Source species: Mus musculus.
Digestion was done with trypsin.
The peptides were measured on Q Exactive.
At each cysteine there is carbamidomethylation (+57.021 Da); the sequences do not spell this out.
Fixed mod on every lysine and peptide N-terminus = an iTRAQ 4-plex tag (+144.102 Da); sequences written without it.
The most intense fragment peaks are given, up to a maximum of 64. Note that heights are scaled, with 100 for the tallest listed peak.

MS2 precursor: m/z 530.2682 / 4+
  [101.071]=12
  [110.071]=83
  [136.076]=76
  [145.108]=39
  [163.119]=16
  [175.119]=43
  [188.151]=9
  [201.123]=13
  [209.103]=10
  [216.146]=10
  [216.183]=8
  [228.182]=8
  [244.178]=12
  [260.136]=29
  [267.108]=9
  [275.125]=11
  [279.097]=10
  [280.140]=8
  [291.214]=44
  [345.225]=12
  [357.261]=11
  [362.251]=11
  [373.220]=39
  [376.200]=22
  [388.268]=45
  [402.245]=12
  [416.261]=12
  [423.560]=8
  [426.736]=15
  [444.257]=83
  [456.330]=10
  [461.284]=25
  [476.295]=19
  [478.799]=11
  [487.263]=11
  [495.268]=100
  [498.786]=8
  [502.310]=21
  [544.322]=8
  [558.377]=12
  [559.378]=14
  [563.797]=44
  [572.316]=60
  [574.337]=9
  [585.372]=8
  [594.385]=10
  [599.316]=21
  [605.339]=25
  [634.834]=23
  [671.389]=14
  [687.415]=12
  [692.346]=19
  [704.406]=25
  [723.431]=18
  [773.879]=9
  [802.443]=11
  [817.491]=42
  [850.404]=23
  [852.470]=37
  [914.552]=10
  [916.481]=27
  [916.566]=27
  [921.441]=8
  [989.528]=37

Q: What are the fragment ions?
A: 101.071 = immonium Q, 110.071 = immonium H, 136.076 = immonium Y, 145.108 = whole tag, 175.119 = y1, 209.103 = int. AH, 260.136 = b1, 267.108 = int. HE, 275.125 = int. HH, 279.097 = int. YD, 280.140 = int. AAH, 345.225 = a2, 373.220 = b2, 376.200 = y7+++, 416.261 = a3, 423.560 = y9+++, 426.736 = y5++, 444.257 = b3, 495.268 = y6++, 544.322 = a4, 563.797 = y7++, 572.316 = b4, 594.385 = y3, 599.316 = y8++, 634.834 = y9++, 692.346 = y10++, 723.431 = y4, 773.879 = y11++, 850.404 = b6, 852.470 = y5, 921.441 = b7, 989.528 = y6

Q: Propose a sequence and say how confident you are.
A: DLAQYDAAHHEEFKR
Certainty: 0.99

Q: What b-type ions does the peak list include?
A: b1, b2, b3, b4, b6 and b7.

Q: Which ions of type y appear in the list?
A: y1, y3, y4, y5, y6, y7, y8, y9, y10 and y11.

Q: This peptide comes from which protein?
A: Nucleobindin-1 (Nucb1, Q02819), residues 163 to 177.